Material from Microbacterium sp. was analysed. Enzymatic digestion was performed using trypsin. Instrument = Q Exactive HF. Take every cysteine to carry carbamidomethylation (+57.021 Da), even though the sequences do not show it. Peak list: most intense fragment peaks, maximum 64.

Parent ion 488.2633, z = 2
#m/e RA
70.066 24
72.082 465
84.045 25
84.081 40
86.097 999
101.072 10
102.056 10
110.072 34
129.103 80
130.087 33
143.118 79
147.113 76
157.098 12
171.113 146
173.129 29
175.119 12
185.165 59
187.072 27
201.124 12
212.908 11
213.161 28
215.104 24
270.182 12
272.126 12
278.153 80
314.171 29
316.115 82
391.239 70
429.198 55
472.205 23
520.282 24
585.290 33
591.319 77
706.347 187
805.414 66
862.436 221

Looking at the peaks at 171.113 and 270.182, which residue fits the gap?
gap=99.069; residue=valine (V); residue mass=99.068

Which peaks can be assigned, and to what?
immonium L/I (86.10); immonium V (72.08); y8 (862.44); y6 (706.35); b2 (171.11); int. DAE (316.12); y2 (278.15); y1-18 (129.10); a2 (143.12); y5 (591.32); y1 (147.11); y3 (391.24); y7 (805.41); int. DAEL (429.20); immonium K-17 (84.08); y1-17 (130.09); b6 (585.29); int. AEL (314.17); int. DA (187.07); immonium E-18 (84.05); int. VD (215.10); y4 (520.28); b3 (270.18); int. GVD (272.13); int. GV (157.10); immonium E (102.06)

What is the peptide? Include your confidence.
LGVDAELMK
Estimated confidence: high
Other contenders: none

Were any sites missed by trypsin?
No.

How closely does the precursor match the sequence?
Calc. m/z 488.2626, error +1.4 ppm.

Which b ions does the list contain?
b2, b3 and b6.

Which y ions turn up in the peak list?
y1, y2, y3, y4, y5, y6, y7 and y8.